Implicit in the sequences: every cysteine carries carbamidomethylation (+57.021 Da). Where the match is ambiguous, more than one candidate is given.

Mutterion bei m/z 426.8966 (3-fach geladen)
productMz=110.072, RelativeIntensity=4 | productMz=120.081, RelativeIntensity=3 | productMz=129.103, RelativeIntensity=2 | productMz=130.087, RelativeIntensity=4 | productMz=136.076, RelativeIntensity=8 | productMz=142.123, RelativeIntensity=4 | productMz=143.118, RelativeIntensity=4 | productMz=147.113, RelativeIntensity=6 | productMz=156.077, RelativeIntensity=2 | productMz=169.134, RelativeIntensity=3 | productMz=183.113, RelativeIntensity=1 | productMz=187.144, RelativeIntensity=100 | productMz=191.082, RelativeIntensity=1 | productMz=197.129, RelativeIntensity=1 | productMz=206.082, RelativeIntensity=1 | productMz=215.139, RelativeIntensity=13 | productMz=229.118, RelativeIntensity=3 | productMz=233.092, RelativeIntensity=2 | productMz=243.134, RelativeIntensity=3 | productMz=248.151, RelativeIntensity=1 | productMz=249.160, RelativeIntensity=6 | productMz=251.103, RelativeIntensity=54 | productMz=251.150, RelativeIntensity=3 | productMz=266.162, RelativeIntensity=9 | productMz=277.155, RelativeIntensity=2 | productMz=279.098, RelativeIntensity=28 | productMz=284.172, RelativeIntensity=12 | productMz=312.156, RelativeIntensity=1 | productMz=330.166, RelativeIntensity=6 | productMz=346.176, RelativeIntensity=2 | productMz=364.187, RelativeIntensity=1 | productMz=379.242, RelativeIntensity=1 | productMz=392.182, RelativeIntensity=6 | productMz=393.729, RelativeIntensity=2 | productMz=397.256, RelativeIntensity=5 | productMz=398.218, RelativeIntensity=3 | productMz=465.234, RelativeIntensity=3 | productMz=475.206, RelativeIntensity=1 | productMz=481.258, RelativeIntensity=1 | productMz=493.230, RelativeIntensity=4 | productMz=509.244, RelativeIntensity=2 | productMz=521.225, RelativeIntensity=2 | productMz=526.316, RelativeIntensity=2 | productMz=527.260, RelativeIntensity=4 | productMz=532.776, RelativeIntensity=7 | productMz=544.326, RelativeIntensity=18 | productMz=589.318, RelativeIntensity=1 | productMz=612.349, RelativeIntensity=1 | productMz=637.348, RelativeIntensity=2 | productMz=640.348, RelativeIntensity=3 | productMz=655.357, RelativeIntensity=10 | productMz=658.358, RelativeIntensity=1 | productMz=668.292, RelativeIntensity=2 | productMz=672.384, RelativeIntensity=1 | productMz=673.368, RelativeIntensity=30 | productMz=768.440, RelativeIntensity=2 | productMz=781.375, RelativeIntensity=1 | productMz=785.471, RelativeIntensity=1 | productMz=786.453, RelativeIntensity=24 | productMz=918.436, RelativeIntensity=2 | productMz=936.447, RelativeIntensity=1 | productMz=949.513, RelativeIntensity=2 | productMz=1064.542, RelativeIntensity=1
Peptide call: TIDYIQ(deam)FLHK [high]
Elemental formula: C61H91N13O17
Monoisotopic mass: 1277.6656 Da
Taxon: Homo sapiens
Residues the ladder does not order: none
Marked peaks:
a2: 187.144
int DY-CO: 251.103
y5: 673.368
int DY: 279.098
y6: 786.453
y4: 544.326
b2: 215.139
y2: 284.172
y2-H2O: 266.162
imm(Y): 136.076
y8^2: 532.776
int IDY: 392.182
b3: 330.166
y1: 147.113
int YI-CO: 249.160
y3: 397.256
int Q(deam)FLH: 527.260
imm(H): 110.072
b4: 493.230
y1-NH3: 130.087
int LH: 251.150
int IQ(deam): 243.134
imm(F): 120.081
int FLH: 398.218
a4: 465.234
int ID: 229.118
y7: 949.513
y1-H2O: 129.103
int YI: 277.155
int DYIQ(deam): 521.225
y4-H2O: 526.316
y6^2: 393.729
y9^2: 589.318
b2-H2O: 197.129
y8: 1064.542
b3-H2O: 312.156

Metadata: The origin of the sample is Homo sapiens. Peptides were generated by digestion with trypsin. Which fragmentation method? HCD.